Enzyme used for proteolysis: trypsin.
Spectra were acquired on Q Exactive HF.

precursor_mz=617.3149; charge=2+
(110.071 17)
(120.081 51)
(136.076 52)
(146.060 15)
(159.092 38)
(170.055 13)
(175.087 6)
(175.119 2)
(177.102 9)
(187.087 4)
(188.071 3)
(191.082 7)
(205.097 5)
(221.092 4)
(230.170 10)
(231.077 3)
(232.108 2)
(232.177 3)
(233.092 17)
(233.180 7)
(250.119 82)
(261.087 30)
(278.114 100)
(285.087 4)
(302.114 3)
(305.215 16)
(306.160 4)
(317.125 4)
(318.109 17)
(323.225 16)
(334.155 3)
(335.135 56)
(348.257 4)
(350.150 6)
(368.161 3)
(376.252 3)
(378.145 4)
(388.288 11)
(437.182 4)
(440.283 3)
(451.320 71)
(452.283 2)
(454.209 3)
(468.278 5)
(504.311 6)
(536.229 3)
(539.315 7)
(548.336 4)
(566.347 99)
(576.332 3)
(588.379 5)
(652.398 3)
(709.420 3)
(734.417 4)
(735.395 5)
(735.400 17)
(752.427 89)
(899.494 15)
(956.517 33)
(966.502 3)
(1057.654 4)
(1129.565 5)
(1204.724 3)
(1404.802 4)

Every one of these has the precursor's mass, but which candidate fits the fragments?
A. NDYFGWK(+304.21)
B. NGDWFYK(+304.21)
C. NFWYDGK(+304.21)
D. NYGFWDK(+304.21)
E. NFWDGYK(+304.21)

NYGFWDK(+304.21), labeled D. Matched b and y ions stand at 1 for A, 1 for B, 1 for C, 7 for D and 1 for E.

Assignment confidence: near certain, 98%
Fragment assignments: imm(F) = 120.081, imm(Y) = 136.076, imm(W) = 159.092, int. GF-28 = 177.102, int. GF = 205.097, int. YG = 221.092, a2 = 250.119, b2-17 = 261.087, b2 = 278.114, int. WD = 302.114, cleaved tag = 305.215, int. FW-28 = 306.160, b3-18 = 317.125, b3-17 = 318.109, int. FW = 334.155, b3 = 335.135, int. YGF = 368.161, y1 = 451.320, y2-18 = 548.336, y2 = 566.347, y3-18 = 734.417, y3-17 = 735.400, y3 = 752.427, y4 = 899.494, y5 = 956.517